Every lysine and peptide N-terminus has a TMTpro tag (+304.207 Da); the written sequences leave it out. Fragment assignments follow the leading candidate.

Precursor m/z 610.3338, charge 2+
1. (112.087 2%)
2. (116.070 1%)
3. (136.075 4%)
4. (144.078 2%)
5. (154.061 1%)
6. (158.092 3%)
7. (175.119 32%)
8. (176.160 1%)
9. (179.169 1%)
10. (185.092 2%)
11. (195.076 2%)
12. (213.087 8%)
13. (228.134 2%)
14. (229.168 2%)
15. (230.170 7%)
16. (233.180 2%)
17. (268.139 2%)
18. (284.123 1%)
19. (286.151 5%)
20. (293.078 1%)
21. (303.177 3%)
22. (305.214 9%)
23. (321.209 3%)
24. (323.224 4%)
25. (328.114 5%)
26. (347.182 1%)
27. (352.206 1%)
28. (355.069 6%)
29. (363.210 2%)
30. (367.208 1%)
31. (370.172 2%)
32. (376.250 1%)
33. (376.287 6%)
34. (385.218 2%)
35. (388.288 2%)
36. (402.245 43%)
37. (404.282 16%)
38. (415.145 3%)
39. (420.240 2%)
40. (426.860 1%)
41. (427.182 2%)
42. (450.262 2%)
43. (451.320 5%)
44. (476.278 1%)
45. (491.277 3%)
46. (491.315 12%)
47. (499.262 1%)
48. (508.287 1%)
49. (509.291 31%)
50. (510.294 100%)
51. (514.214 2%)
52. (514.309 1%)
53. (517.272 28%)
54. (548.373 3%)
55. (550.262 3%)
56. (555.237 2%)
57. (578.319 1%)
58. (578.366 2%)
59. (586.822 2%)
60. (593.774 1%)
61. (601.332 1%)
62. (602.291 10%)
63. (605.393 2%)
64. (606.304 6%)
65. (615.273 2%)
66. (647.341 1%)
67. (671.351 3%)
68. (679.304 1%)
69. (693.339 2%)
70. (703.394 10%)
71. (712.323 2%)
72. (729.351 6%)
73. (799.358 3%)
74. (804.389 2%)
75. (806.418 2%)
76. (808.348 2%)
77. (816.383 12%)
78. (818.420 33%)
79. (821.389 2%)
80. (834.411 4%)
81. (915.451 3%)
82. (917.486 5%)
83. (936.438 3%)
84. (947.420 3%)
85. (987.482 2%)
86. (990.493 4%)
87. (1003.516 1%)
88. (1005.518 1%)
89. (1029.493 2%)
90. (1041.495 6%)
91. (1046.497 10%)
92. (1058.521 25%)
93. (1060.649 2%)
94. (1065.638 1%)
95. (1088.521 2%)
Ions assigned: {"175.119": "y1+ +R", "303.177": "y2+ +Q", "402.245": "y3+ +V", "517.272": "y4+ +D", "729.351": "y6+ +PD", "816.383": "y7+ +S", "404.282": "b1+ +V", "491.315": "b2+ +S", "703.394": "b4+ +PD", "818.420": "b5+ +D", "917.486": "b6+ +V", "158.092": "y1-NH3+", "286.151": "y2-NH3+", "385.218": "y3-NH3+", "499.262": "y4-H2O+", "615.273": "y5-NH3+", "712.323": "y6-NH3+", "799.358": "y7-NH3+", "376.287": "a1+", "601.332": "precursor-H2O++", "328.114": "internal-PDD", "415.145": "internal-SPDD", "427.182": "internal-PDDV", "555.237": "internal-PDDVQ", "112.087": "immonium R-NH3", "305.214": "whole tag"}
Proposed peptides: {"VSPDDVQR": "secure, 99%"}
Monoisotopic mass: 1218.6529 Da
Mass error: +0.1 ppm
Cleavages seen: 6 of 7
Organism: Mus musculus

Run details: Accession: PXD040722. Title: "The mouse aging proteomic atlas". The sample was sourced from Mus musculus. The sample: strain: C57BL/6J; genotype: wild type; mixed in run: ages 6, 15, 24 and 30 months. Enzyme: trypsin. MS/MS acquired on Orbitrap Fusion Lumos.